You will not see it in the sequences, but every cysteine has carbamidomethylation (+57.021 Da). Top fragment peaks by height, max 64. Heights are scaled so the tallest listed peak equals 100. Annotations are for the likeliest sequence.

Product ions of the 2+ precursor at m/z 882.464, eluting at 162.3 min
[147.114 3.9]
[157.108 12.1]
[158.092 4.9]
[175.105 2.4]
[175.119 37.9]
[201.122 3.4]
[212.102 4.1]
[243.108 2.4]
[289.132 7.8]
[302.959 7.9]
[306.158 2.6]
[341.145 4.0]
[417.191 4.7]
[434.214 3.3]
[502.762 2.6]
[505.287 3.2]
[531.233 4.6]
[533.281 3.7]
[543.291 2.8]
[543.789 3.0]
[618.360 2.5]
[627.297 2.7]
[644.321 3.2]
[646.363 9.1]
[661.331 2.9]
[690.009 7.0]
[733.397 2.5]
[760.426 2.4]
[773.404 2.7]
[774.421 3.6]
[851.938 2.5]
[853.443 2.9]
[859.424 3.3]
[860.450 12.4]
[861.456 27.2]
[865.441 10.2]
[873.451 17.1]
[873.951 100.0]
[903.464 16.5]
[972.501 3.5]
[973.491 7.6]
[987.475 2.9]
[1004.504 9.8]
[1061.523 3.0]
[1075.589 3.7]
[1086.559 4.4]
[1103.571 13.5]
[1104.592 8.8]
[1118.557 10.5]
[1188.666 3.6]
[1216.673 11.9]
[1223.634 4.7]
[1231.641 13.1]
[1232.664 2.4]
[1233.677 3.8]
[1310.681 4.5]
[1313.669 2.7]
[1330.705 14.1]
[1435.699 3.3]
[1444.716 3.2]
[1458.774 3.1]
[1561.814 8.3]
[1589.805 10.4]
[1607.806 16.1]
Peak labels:
* 157.108 = y1-H2O
* 158.092 = y1-NH3
* 175.119 = y1
* 201.122 = int TV
* 243.108 = int NQ
* 289.132 = y2-NH3
* 306.158 = y2
* 417.191 = b3-NH3
* 434.214 = b3
* 502.762 = b9^2+
* 505.287 = a4
* 531.233 = y4-NH3
* 533.281 = b4
* 543.291 = b10-H2O^2+
* 543.789 = b10-NH3^2+
* 644.321 = y5-NH3
* 646.363 = b5
* 774.421 = b7
* 861.456 = y7
* 873.451 = p-H2O^2+
* 873.951 = p-NH3^2+
* 903.464 = b8
* 972.501 = y8-H2O
* 973.491 = y8-NH3
* 987.475 = b9-NH3
* 1004.504 = b9
* 1061.523 = y9
* 1075.589 = a10
* 1086.559 = b10-NH3
* 1103.571 = b10
* 1118.557 = y10
* 1188.666 = a11
* 1216.673 = b11
* 1231.641 = y11
* 1313.669 = b12-NH3
* 1330.705 = b12
* 1458.774 = b13
* 1561.814 = a14
* 1589.805 = b14
* 1607.806 = y14
Call: RYNVLGAETVLNQMR
Match confidence: high, 99%
Formula: C75H126N24O23S | Calculated mass: 1762.9148 Da | Share of listed intensity explained: 80% | Backbone bonds with an ion: 13 of 14 | Source protein: Heterogeneous nuclear ribonucleoprotein U-like protein 2 (HNRNPUL2, Q1KMD3) | Protein positions: 480-494 | Measured neutral mass: 1762.913 Da

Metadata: Material from Homo sapiens was analysed. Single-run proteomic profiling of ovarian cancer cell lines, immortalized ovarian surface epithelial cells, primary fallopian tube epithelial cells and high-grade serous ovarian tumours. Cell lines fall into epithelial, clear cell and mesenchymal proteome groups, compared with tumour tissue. Enzyme used for proteolysis: trypsin. How were the ions fragmented? By HCD.